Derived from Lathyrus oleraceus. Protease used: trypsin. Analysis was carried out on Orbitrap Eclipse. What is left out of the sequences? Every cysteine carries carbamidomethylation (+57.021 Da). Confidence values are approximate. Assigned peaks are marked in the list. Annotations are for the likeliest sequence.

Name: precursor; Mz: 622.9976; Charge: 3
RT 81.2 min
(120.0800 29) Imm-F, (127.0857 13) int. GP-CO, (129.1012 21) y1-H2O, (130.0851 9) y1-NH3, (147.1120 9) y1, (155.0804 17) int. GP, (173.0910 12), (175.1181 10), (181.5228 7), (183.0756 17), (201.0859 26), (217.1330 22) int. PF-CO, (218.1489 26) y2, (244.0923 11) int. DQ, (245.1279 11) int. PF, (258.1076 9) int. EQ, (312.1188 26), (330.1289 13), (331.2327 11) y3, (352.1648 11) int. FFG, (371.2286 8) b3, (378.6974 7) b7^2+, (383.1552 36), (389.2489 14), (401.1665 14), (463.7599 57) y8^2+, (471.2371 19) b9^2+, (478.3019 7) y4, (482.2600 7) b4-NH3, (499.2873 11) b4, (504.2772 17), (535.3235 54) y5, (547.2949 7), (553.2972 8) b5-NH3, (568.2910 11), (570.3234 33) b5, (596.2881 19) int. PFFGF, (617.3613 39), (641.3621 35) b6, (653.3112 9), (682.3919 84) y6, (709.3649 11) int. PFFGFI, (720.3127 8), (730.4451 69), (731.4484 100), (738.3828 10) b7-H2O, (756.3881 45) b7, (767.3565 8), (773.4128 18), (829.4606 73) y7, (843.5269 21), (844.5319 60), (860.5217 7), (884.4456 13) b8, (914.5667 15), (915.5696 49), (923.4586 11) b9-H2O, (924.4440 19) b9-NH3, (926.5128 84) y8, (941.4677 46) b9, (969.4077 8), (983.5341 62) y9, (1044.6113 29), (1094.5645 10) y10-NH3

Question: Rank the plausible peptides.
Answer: KLEQAADQGPFFGFIAK
How sure: 99%
Likely co-fragmented peptide: EAEAILLDITR, charge 2, m/z 622.35; its peaks: y1 175.1181, b2 201.0859, b3 330.1289, y3 389.2489, b4 401.1665, y4 504.2772, y5 617.3613, y6 730.4451, y7 843.5269, y8 914.5667